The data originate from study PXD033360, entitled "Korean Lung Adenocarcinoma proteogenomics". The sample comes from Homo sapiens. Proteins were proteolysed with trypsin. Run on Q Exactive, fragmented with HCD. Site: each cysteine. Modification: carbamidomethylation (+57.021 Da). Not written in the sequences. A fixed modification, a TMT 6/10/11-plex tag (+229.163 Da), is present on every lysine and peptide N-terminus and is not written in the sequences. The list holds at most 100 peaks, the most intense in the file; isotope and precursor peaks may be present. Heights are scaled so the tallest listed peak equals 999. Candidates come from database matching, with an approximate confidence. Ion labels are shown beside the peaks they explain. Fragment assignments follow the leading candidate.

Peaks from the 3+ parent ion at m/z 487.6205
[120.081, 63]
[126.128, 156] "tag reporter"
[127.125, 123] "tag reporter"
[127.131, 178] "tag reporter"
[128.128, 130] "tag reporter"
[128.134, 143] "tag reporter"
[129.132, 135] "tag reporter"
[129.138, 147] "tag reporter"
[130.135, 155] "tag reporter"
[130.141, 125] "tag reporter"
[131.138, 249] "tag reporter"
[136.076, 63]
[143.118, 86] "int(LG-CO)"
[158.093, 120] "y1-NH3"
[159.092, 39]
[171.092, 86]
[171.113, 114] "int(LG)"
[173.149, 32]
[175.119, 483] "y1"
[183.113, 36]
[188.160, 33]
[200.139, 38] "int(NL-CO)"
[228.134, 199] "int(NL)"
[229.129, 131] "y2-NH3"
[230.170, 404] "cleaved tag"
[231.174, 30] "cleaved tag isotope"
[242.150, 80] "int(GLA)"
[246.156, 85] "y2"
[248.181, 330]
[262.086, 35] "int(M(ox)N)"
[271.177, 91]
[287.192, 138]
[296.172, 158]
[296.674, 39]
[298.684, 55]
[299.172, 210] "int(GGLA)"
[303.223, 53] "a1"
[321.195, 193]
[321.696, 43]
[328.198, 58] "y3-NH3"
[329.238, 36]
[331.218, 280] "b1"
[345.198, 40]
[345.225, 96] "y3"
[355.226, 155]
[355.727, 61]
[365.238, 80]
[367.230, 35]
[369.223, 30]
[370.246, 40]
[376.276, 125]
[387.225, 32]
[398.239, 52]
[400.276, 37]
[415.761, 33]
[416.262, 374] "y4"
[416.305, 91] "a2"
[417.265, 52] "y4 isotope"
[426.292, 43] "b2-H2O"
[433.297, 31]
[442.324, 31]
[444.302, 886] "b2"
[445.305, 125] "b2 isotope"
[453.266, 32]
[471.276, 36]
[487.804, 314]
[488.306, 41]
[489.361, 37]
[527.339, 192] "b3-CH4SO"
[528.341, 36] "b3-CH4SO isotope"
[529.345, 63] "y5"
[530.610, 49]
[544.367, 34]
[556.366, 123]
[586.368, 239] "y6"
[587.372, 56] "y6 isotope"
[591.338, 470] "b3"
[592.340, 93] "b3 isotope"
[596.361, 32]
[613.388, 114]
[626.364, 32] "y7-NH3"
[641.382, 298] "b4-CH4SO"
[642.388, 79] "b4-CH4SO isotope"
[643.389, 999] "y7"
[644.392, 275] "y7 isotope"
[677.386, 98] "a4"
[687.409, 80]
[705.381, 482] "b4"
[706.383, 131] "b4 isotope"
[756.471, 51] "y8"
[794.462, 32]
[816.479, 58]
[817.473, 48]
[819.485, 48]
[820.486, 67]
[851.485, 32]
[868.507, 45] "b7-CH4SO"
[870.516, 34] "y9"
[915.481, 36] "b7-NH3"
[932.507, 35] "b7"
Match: TLM(ox)NLGGLAVAR (high)
Molecular formula: C60[13C]4H114N17[15N]O18S
Calculated mass: 1459.8384 Da
Precursor error: +0.9 ppm
Share of listed intensity explained: 73%
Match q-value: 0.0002
Source protein: Transgelin-2 (TAGLN2, P37802)
Protein positions: 128-139
Taxon: Homo sapiens
Measured neutral mass: 1459.840 Da